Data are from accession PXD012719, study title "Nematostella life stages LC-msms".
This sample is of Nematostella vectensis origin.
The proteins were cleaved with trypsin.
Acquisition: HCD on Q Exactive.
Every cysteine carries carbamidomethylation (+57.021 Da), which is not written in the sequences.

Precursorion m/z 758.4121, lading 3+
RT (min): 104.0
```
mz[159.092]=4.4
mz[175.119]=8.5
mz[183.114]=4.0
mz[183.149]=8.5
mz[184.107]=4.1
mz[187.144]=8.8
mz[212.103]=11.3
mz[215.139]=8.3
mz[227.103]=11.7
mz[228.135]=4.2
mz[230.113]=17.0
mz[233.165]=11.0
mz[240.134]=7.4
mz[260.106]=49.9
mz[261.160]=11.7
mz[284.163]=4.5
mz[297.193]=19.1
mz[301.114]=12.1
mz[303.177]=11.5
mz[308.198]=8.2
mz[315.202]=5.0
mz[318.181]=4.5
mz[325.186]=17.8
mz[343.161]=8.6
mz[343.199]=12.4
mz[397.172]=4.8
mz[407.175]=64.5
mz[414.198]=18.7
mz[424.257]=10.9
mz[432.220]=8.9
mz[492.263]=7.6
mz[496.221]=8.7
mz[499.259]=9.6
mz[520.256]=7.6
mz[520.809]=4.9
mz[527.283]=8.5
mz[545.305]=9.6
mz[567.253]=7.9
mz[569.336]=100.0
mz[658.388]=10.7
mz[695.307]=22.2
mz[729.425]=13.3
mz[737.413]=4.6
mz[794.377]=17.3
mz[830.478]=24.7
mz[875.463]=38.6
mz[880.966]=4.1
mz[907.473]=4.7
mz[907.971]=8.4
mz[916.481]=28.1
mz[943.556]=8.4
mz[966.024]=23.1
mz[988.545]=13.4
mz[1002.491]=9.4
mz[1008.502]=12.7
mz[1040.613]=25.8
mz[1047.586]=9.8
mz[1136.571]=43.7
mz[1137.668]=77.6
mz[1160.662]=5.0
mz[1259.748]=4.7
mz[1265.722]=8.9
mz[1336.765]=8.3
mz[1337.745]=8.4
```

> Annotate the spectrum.
y1 at 175.119 | y3 at 303.177 | y4 at 432.220 | y5 at 545.305 | y6 at 658.388 | y7 at 729.425 | y8 at 830.478 | y9 at 943.556 | y10 at 1040.613 | y10^2 at 520.809 | y11 at 1137.668 | y11^2 at 569.336 | y12 at 1265.722 | y13 at 1336.765 | y14^2 at 737.413 | y17^2 at 880.966 | y18^2 at 916.481 | y19^2 at 966.024 | b3 at 230.113 | b4 at 343.199 | b11 at 1008.502 | b12 at 1136.571 | y18-H2O^2 at 907.473 | y18-NH3^2 at 907.971 | b3-H2O at 212.103 | b4-H2O at 325.186 | b5-H2O at 424.257 | a4 at 315.202 | internal TL-CO at 187.144 | internal TL at 215.139 | internal PPI at 308.198

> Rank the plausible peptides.
- AGTLVAEASHAQPPITALLEAGR | 99%

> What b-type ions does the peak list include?
b3, b4, b11 and b12.